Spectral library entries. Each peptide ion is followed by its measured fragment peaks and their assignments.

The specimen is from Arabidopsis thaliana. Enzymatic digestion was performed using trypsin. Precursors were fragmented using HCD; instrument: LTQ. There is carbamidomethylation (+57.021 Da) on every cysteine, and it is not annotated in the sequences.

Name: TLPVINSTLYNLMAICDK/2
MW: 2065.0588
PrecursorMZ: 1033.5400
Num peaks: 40
113.060 6
120.081 8
131.070 15
133.086 18
147.101 31
147.113 9 y1
149.080 9
159.091 6
169.133 64
187.144 39 a2
197.128 100 b2-18
203.127 7
215.139 25 b2
228.135 8 IN internal
262.140 10 y2
282.216 7
300.132 7
310.212 39 LPV internal
312.191 17 b3
393.250 8 b4-18
398.201 8
411.259 16 b4
422.169 46 y3
424.253 21 PVIN internal
511.288 10 PVINS internal
535.254 20 y4
594.323 6
606.291 27 y5
737.332 17 y6
850.414 8 y7
917.957 8 y16-17^2+
926.471 17 y16^2+
957.560 9
964.455 14 y8
1127.521 29 y9
1240.604 14 y10
1341.648 12 y11
1428.682 13 y12
1542.727 24 y13
1655.808 12 y14
Confidence: 99%

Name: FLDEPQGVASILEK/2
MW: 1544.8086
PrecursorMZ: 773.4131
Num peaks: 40
120.081 99 Imm-F
129.102 15 y1-18
130.065 26
136.075 17
147.112 29 y1
159.091 64
173.128 16 SI-28 internal
183.112 16 SI-18 internal
199.107 26 EP-28 internal
201.122 21 SI internal
226.118 18 PQ internal
227.102 65 EP internal
233.165 100 a2
244.091 16
245.076 28 DE internal
257.091 14
261.159 48 b2
323.133 14
333.191 20
340.186 29
376.185 60 b3
389.238 15 y3
411.220 12
448.255 26
452.177 14
477.235 12 a4
505.229 15 b4
521.300 54 y10^2+
589.355 15 y5
637.314 30
660.392 27 y6
721.329 14
792.370 18
816.483 28 y8
863.407 33
934.443 39
1041.592 89 y10
1047.527 31
1273.624 17
1285.657 25 y12
Confidence: 99%

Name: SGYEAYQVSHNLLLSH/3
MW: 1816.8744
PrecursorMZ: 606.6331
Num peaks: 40
101.071 6 Imm-Q
110.071 15 Imm-H
117.065 6 a2
120.081 6
136.075 100 Imm-Y
143.117 17
145.060 8 b2
156.076 38 y1
171.112 11
193.096 8
199.180 25 LL-28 internal
207.112 7
225.097 7 y2-18
227.174 18 LL internal
231.112 11
242.150 6
243.108 21 y2
248.138 8
259.110 6
265.117 7 YE-28 internal
292.127 6 YQ internal
293.111 8 YE internal
308.122 8 b3
331.196 28
356.186 6
431.154 11
437.249 8
444.280 8
552.276 14
597.298 25
628.401 8
651.343 16
655.844 7 y11^2+
691.361 9 y12^2+
755.881 6 y13^2+
809.399 6
821.448 7
920.492 6 y8
936.476 10
985.556 11
Confidence: 99%

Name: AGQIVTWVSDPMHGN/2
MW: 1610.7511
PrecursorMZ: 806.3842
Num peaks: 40
101.071 31 a2
110.071 11 Imm-H
120.081 12
129.066 12 b2
129.102 12
132.076 22
136.076 13
147.112 9
159.091 10 Imm-W
175.119 27
184.071 11
186.087 9 GQ internal
202.082 7
234.144 16
257.124 78 b3
258.054 8
275.080 22
311.171 7
327.140 27 y3
342.215 13 a4
356.192 8
370.208 30 b4
390.107 9
424.255 9
464.246 98
469.278 9 b5
555.233 56 y5
670.255 7 y6
755.896 7
756.403 9 b7
757.288 19 y7
762.371 7
771.364 9
788.389 100
789.378 88
856.357 15 y8
1042.440 15 y9
1143.483 25 y10
1220.657 12
1242.557 15 y11
Confidence: 99%